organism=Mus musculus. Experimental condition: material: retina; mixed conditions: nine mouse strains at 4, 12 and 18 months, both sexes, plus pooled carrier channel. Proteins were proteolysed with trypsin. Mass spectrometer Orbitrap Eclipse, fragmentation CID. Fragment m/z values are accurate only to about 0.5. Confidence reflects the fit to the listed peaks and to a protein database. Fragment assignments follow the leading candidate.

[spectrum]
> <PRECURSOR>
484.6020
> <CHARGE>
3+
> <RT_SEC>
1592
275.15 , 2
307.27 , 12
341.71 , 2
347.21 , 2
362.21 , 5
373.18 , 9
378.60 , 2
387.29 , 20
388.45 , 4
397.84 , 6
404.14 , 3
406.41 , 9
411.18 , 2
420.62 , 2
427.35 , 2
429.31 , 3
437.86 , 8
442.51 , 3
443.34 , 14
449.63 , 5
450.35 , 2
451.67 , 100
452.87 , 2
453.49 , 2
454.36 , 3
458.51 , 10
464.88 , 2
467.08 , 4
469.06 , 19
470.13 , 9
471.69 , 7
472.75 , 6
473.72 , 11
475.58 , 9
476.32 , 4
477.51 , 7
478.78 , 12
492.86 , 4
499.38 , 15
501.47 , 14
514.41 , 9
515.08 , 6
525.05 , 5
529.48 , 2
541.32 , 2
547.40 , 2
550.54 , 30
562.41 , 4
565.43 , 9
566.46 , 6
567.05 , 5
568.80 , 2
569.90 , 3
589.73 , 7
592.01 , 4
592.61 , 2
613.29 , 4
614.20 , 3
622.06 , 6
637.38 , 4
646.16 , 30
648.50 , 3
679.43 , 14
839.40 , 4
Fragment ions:
m/z 307.27: b3^2
m/z 362.21: b1
m/z 387.29: b4^2
m/z 451.67: b5^2 or y1
m/z 478.78: p-H2O^3
m/z 499.38: b2
m/z 501.47: b6^2
m/z 550.54: y2
m/z 613.29: b3
m/z 679.43: y3
First choice: (tmtpro)-GHNC(cam)EVK(tmtpro)
Conf.: secure
Runners-up: none close
Chemical formula: C49[13C]14H104N14[15N]4O18S
Precursor error: -0.4 ppm
Bonds covered: 6 of 6
Cleavage: one end was not made by the enzyme